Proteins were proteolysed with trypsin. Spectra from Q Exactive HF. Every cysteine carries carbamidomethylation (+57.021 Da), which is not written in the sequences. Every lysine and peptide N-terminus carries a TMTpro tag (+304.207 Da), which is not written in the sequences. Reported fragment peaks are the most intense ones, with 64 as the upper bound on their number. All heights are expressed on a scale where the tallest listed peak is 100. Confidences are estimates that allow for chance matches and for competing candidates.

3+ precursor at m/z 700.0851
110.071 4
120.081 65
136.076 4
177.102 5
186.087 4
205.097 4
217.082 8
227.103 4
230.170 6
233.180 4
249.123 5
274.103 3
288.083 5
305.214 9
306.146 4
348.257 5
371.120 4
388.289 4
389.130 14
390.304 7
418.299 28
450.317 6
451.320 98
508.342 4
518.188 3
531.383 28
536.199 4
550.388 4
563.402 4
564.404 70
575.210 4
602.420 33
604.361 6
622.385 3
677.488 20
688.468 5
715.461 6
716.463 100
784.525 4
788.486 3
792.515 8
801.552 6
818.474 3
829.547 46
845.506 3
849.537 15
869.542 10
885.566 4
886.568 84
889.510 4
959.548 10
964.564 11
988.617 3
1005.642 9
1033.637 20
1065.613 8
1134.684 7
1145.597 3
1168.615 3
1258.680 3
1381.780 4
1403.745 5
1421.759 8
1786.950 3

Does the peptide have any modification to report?
Modifications to report: none.

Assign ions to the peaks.
451.320: y1 +K, 564.404: y2 +L, 677.488: y3 +L, 792.515: y4 +D, 849.537: y5 +G, 964.564: y6 +D, 1065.613: y7 +T, 418.299: b1 +I, 531.383: b2 +I, 602.420: b3 +A, 716.463: b4 +N, 829.547: b5 +L, 886.568: b6 +G, 1033.637: b7 +F, 1134.684: b8 +T, 1421.759: b11 +DGD, 869.542: b6-NH3, 1403.745: b11-H2O, 390.304: a1, 688.468: a4, 801.552: a5, 1005.642: a7, 177.102: internal GF-CO, 186.087: internal AN, 205.097: internal GF, 217.082: internal TD, 249.123: internal FT, 274.103: internal TDG, 288.083: internal DGD, 306.146: internal GFT, 389.130: internal TDGD, 120.081: imm. F, 305.214: tag ion

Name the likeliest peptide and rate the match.
1. IIANLGFTDGDLLK [very strong]

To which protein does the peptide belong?
Glutamate receptor 2 (Gria2, P19491), residues 236 to 249.

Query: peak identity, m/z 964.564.
m/z 964.564, ion y6, the last 6 residues (DGDLLK), charge 1+.

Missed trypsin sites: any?
Zero missed sites.

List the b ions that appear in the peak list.
b1, b2, b3, b4, b5, b6, b7, b8 and b11.